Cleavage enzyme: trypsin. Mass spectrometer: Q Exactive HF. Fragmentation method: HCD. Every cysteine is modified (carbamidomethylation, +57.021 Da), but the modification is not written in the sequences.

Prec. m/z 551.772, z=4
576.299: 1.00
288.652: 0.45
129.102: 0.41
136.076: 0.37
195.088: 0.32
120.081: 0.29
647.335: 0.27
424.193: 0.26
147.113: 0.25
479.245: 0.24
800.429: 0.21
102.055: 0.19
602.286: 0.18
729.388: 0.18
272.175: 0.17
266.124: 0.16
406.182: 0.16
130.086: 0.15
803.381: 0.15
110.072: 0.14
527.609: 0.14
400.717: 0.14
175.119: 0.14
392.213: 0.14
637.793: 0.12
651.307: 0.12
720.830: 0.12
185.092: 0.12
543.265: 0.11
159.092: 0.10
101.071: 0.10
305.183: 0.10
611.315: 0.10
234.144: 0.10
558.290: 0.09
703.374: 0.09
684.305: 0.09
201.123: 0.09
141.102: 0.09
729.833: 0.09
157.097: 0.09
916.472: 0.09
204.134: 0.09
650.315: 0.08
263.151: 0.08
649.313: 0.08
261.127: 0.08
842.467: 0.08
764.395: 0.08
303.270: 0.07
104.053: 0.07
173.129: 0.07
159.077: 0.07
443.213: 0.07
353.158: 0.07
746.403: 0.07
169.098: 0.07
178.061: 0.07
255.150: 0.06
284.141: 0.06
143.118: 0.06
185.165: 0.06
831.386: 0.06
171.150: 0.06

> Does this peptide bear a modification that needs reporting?
None to report.

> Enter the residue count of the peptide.
22 residues long.

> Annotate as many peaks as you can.
imm. E (102.055), imm. H (110.072), imm. F (120.081), y1-H2O (129.102), y1-NH3 (130.086), imm. Y (136.076), internal AP-CO (141.102), y1 (147.113), internal PS-CO (157.097), internal AS (159.077), internal AP (169.098), internal PS (185.092), b2 (195.088), y2 (204.134), b6 2+ (261.127), b3 (266.124), y6 2+ (288.652), y3 (305.183), b4 (353.158), y4 (392.213), b5-H2O (406.182), b5 (424.193), y5 (479.245), y6-H2O (558.290), y6 (576.299), b12 2+ (637.793), y7 (647.335), b7 (684.305), b14-H2O 2+ (720.830), b14 2+ (729.833), y8 (746.403), a8 (803.381), b8 (831.386)

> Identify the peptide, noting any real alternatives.
  GHASAPYFGKEEPSVAPSSTGK (prob. 99%)

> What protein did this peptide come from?
NADH dehydrogenase [ubiquinone] 1 alpha subcomplex assembly factor 2 (NDUFAF2, Q8N183), residues 131 to 152.